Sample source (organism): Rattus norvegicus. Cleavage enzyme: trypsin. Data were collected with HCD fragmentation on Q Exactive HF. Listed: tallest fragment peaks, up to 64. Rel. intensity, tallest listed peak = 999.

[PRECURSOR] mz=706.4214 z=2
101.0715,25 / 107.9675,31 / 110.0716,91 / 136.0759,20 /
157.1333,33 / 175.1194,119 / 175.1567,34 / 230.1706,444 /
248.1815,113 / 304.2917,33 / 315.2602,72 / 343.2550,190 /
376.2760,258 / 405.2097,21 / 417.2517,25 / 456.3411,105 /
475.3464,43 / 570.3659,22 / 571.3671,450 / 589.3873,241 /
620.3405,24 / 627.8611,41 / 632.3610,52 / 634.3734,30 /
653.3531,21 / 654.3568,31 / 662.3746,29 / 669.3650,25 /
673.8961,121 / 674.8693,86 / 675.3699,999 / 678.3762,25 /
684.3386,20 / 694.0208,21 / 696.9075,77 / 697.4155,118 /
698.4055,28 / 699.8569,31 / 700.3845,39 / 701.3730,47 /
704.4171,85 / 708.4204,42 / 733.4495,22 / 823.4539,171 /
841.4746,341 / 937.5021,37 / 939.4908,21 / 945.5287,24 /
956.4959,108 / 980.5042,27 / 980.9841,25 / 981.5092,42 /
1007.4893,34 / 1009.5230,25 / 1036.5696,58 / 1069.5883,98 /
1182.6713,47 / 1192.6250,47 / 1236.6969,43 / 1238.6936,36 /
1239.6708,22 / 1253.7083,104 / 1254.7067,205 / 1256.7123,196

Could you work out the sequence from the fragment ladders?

The precursor, m/z 706.4214 with charge state 2+, has neutral mass 1410.828 Da.

y fragments, read from the C-terminus, starting with one water and one proton (19.018):
y1 376.2760: +357.2582 = K(+229.16)
y2 475.3464: +99.0704 = V
y3 589.3873: +114.0409 = N
y4 704.4171: +115.0298 = D
y5 841.4746: +137.0575 = H
y6 956.4959: +115.0213 = D
y7 1069.5883: +113.0924 = L/I
From the end of the y ladder to the whole peptide (MH+): 342.25 = L/I with the terminal +229.16

b ions: N-terminus first, starting mass one proton (1.007):
b1 343.2550: +342.2477 = L/I with the terminal +229.16
b2 456.3411: +113.0861 = L/I
b3 571.3671: +115.0260 = D
b4 708.4204: +137.0533 = H
b5 823.4539: +115.0335 = D
b6 937.5021: +114.0482 = N
b7 1036.5696: +99.0675 = V
Delta mass, final b ion to full peptide (MH+ minus water): 357.26 = K(+229.16)

The match is (+229.16)-LLDHDNVK(+229.16) (calculated mass 1410.824 Da). Caveat: nothing in these steps tells L from I.

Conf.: near certain, 99%
Assigned peaks:
376.28  y1
475.35  y2
589.39  y3
704.42  y4
841.47  y5
956.50  y6
1069.59  y7
343.26  b1
456.34  b2
571.37  b3
708.42  b4
823.45  b5
937.50  b6
1036.57  b7
315.26  a1
697.42  prec-18^2
110.07  imm. H
230.17  cleaved tag